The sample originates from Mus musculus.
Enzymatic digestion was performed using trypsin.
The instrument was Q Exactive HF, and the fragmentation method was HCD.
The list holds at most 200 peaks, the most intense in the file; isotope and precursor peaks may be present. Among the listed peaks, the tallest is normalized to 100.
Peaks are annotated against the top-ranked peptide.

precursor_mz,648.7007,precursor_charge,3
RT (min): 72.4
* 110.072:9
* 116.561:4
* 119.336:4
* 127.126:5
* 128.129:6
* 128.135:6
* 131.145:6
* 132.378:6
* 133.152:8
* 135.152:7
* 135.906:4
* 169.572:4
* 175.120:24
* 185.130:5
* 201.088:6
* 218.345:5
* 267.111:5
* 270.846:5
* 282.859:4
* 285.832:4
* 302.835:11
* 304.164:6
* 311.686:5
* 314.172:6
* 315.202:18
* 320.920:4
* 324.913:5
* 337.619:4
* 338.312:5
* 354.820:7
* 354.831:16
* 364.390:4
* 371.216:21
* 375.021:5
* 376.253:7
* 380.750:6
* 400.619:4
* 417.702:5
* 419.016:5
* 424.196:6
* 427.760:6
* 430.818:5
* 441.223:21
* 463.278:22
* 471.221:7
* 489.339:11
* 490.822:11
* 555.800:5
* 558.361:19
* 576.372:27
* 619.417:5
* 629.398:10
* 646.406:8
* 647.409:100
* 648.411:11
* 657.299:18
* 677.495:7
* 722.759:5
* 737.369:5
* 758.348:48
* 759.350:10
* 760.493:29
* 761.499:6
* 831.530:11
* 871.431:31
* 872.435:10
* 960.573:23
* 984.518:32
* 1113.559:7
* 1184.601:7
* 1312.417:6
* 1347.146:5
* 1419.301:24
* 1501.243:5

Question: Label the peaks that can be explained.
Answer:
| m/z | ion |
|---|---|
| 110.072 | imm H |
| 127.126 | tag reporter |
| 128.129 | tag reporter |
| 128.135 | tag reporter |
| 131.145 | tag reporter |
| 133.152 | tag reporter |
| 135.152 | tag reporter |
| 175.120 | y(1) |
| 185.130 | int(AI) |
| 201.088 | int(AE) |
| 267.111 | int(EH) |
| 304.164 | y(2) |
| 314.172 | int(IAE) |
| 376.253 | b(1) |
| 424.196 | y(3)-NH3 |
| 441.223 | y(3) |
| 489.339 | b(2) |
| 558.361 | b(3)-H2O |
| 576.372 | b(3) |
| 629.398 | b(4)-H2O |
| 657.299 | y(5) |
| 758.348 | y(6) |
| 759.350 | y(6) M+1 |
| 760.493 | b(5) |
| 761.499 | b(5) M+1 |
| 831.530 | b(6) |
| 871.431 | y(7) |
| 872.435 | y(7) M+1 |
| 960.573 | b(7) |
| 984.518 | y(8) |
| 1113.559 | y(9) |
| 1184.601 | y(10) |

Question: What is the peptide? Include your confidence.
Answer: [TMTpro]-ALSAIAELLTSEHER
Confidence: 99%

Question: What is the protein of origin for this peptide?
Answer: Catenin delta-1 (Ctnnd1, P30999), residues 711 to 725 (not unique: other genes encoding it, 1).

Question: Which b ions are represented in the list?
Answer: b1, b2, b3, b5, b6 and b7.

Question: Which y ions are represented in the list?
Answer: y1, y2, y3, y5, y6, y7, y8, y9 and y10.

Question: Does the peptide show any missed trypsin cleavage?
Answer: No site was missed.